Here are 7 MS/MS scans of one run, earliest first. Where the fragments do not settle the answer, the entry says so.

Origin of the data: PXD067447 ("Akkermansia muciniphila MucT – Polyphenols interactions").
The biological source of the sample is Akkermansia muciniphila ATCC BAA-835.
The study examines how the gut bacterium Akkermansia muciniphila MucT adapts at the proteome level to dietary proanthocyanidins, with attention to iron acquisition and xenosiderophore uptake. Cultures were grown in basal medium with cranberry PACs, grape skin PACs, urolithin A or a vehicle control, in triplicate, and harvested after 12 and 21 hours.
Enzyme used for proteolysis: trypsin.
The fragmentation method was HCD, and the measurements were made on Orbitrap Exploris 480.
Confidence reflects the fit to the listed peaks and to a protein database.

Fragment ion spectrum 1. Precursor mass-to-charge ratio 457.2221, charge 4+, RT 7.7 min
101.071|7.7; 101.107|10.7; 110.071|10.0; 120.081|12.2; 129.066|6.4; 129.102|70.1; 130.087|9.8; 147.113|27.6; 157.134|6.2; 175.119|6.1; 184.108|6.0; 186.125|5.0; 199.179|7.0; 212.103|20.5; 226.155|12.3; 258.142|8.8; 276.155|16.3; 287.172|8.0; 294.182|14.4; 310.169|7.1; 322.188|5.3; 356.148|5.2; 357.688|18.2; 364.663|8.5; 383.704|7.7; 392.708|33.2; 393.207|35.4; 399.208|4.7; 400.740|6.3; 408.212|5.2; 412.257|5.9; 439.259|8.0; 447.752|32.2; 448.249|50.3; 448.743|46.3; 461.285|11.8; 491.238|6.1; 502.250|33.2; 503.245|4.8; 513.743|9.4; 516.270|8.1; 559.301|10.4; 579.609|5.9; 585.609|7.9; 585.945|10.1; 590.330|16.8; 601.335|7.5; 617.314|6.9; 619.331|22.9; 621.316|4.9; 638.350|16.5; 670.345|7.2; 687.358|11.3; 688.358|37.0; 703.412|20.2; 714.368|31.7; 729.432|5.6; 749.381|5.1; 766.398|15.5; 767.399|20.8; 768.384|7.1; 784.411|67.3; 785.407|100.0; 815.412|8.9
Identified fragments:
y6	714.37
b3-H2O	212.10
y6^2	357.69
immonium F	120.08
immonium K	101.11
y17^3 13C	585.95
immonium H	110.07
y7	815.41
y4	516.27
y17^3	585.61
a2	101.07
y5	617.31
b2	129.07
y1	175.12
y2	322.19
y7^2	408.21
y7-H2O^2	399.21
Candidate peptides:
- AGTGHEEGSGKTPTGHFR, 90%
Error: +4.9 ppm
Another precursor seems to contribute: KPSVPEEK (2+), giving y1 147.11, b2 226.16, y2 276.16, b4 412.26, y4 502.25, b6 638.35, b7 767.40, y7 785.41

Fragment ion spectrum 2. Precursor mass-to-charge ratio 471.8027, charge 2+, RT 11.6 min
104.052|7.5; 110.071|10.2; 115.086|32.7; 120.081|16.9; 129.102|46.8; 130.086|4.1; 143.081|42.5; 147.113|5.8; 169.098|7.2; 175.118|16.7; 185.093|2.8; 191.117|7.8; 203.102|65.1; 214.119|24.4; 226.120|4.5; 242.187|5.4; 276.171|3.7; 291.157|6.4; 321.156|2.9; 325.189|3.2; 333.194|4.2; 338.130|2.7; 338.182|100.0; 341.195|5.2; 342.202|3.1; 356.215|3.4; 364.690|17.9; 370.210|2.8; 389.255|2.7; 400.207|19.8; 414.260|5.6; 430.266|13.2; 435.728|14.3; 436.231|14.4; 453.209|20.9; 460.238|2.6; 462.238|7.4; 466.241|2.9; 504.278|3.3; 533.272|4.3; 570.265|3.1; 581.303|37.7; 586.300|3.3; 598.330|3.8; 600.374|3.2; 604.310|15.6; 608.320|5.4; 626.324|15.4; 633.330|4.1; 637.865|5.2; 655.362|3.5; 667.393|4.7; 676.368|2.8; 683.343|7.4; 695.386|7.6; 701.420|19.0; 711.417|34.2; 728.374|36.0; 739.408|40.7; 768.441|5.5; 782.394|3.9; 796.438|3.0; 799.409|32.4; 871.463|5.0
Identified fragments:
y1-H2O	129.10
y7	701.42
y4	430.27
y1	147.11
b2	242.19
y1-NH3	130.09
y6	600.37
Candidate peptides:
- LKTAVPSVK, 90%
Error: -0.1 ppm
Another precursor seems to contribute: AAAFKDYR (2+), giving b2 143.08, y1 175.12, b3 214.12, y2 338.18, y3 453.21, y4 581.30, b6 604.31, y5 728.37, y6 799.41

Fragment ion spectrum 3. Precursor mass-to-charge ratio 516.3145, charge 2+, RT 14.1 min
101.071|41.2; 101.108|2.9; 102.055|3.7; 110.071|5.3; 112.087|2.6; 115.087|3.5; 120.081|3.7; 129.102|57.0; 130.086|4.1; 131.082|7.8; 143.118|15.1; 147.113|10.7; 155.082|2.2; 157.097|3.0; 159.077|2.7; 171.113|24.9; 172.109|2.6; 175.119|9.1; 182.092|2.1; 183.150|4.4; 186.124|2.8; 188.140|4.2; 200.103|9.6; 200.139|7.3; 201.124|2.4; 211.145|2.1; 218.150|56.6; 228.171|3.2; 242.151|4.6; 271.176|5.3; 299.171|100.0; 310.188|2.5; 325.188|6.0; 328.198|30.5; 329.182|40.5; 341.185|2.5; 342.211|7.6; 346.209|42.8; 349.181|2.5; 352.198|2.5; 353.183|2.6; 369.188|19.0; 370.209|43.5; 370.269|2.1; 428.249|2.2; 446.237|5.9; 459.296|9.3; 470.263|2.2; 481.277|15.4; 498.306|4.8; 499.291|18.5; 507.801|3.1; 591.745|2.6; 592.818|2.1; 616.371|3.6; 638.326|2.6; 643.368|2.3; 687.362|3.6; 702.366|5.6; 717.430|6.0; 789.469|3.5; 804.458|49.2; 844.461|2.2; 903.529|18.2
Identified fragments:
y7	804.46
immonium Q	101.07
y8	903.53
y1	175.12
y6	717.43
b6	616.37
b2	228.17
parent-NH3^2	507.80
a1	101.11
immonium R-NH3	112.09
b2-NH3	211.15
Candidate peptides:
- KVSTSLLQR, 90%
Error: +0.9 ppm

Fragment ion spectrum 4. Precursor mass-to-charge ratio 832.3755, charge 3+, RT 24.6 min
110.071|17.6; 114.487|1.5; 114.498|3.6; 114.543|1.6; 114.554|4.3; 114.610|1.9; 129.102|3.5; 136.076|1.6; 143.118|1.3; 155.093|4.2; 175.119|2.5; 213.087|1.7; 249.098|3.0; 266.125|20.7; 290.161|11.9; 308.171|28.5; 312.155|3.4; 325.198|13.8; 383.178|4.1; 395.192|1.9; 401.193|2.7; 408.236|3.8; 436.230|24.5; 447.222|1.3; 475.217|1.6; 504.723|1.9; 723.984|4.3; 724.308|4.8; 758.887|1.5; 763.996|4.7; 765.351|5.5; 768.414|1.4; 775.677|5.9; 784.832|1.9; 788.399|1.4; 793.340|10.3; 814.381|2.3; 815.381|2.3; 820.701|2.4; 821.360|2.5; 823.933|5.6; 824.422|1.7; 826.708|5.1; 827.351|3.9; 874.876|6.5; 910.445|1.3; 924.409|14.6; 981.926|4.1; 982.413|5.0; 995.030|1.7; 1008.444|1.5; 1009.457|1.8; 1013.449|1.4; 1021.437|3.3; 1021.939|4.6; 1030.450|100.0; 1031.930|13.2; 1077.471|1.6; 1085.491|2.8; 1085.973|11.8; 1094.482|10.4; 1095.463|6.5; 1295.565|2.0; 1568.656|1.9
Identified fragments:
y17^2	1030.45
b3	308.17
b4	436.23
HQ internal	266.13
immonium H	110.07
y15^2	924.41
b3-H2O	290.16
y18-NH3^2	1085.97
y18^2	1094.48
y13^2	793.34
y14^2	874.88
b19^2	1095.46
y19^3	775.68
y6	765.35
parent-NH3^3	826.71
y17-NH3^2	1021.94
y16^2	981.93
y6^2	383.18
a4	408.24
PDV internal	312.16
y17-H2O^2	1021.44
y18-H2O^2	1085.49
y1	175.12
y8^2	504.72
y13-NH3^2	784.83
y13-NH3	1568.66
PD internal	213.09
PDVY internal	475.22
immonium Y	136.08
y8	1008.44
a2	143.12
b8	910.45
Candidate peptides:
- GIHQPDVYPTYSEQDAERCMR, 99%
Error: +1.7 ppm

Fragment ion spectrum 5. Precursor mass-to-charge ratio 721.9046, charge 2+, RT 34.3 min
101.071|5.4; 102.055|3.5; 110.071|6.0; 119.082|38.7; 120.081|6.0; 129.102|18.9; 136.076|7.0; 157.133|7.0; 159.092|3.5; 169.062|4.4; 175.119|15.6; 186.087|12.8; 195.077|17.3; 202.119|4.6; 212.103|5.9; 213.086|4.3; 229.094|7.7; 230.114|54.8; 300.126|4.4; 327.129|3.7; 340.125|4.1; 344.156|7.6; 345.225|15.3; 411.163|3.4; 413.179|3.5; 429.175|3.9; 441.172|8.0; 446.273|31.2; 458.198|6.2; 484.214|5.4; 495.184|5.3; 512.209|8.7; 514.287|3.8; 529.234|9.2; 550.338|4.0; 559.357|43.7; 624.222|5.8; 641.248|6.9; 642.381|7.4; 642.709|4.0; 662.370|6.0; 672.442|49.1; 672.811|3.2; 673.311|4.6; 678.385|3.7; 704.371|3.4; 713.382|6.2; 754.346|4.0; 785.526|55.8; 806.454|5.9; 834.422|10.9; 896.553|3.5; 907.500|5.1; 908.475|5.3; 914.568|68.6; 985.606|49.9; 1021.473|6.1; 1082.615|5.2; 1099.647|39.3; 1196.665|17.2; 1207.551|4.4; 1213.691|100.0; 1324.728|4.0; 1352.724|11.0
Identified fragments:
y11	1213.69
y8	914.57
y7	785.53
b2	230.11
y9	985.61
y6	672.44
y5	559.36
y10	1099.65
y4	446.27
y11-NH3	1196.67
y1	175.12
y3	345.23
NA internal	186.09
b5	529.23
b5-NH3	512.21
b4-NH3	441.17
NN internal	229.09
b3	344.16
b6-NH3	641.25
b4	458.20
parent-NH3^2	713.38
y12-H2O^2	662.37
b2-H2O	212.10
immonium Q	101.07
y10-NH3	1082.62
a2	202.12
b2-NH3	213.09
y12-NH3	1324.73
NNAE internal	429.18
b3-NH3	327.13
immonium E	102.06
y8-H2O	896.55
Candidate peptides:
- TQNNAELLLTGLR, 99%
Error: +4.0 ppm

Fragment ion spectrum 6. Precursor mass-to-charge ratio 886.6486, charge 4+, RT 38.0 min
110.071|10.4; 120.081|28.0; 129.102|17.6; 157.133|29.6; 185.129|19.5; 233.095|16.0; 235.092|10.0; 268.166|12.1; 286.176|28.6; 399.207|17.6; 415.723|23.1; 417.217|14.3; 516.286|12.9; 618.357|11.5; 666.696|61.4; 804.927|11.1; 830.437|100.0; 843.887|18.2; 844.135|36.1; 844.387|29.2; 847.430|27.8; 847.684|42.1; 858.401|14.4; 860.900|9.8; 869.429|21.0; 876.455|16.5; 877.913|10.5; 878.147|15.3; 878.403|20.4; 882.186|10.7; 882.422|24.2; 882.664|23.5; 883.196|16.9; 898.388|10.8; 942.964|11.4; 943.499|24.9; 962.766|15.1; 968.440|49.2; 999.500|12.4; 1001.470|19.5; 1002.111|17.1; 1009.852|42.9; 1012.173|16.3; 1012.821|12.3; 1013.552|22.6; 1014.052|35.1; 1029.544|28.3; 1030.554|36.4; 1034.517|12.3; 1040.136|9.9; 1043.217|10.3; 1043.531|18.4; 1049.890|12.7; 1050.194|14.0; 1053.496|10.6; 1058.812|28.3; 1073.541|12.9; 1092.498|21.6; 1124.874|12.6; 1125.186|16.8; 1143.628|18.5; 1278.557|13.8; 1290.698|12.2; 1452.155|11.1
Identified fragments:
y24^3	968.44
y29^4 13C	844.14
y29^4 13C2	844.39
y27^3	1058.81
immonium F	120.08
y28^3	1092.50
y25^3	1001.47
y29^4	843.89
y21^2	1278.56
y24^2	1452.16
y22^3	898.39
immonium H	110.07
y2	235.09
Candidate peptides:
- NGPTGDVPLHFEAELMRFSTREADEHDQESE, 60%
Another precursor seems to contribute: ALTMVPAGKIHDKEEANWNFFLSLPDVDRTK (4+), giving b2 185.13, b3 286.18, b4 417.22, b5 516.29, y5 618.36, y7 830.44, y9 1030.55

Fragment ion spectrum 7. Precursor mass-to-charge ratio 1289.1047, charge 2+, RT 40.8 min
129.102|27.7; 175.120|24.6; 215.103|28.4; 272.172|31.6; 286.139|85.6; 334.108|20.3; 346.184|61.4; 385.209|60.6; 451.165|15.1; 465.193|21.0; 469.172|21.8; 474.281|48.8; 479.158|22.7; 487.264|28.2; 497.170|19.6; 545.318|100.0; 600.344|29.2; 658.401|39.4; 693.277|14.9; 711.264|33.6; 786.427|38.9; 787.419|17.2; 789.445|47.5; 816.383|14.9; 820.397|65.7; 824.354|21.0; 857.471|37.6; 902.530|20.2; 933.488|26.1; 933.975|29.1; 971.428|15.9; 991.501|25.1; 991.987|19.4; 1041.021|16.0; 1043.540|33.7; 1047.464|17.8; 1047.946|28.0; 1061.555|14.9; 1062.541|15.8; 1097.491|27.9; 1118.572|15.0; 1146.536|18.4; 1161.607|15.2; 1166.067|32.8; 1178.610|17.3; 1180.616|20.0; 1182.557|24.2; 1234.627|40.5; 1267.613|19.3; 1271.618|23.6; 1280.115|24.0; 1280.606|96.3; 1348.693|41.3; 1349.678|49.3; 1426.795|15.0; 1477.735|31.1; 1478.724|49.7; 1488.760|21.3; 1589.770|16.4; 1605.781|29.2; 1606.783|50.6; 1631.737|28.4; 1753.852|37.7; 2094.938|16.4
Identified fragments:
b3	286.14
b4	385.21
y6	786.43
y7	857.47
y8	1043.54
y2	272.17
y5	600.34
b2	215.10
y4	487.26
y1	175.12
y9	1180.62
y20^2	1146.54
y18^2	1047.46
Candidate peptides:
- DVAVVGCSTDSEFSHWAWINTPR, 90%
Error: +7.5 ppm
Another precursor seems to contribute: MDSYVDLFQENGGSMIMIAKGNR (2+), giving b3 334.11, y3 346.18, y4 474.28, b4 497.17, y5 545.32, y6 658.40, b6 711.26, y7 789.45, b7 824.35, y8 902.53, y13 1348.69, y14 1477.74, y15 1605.78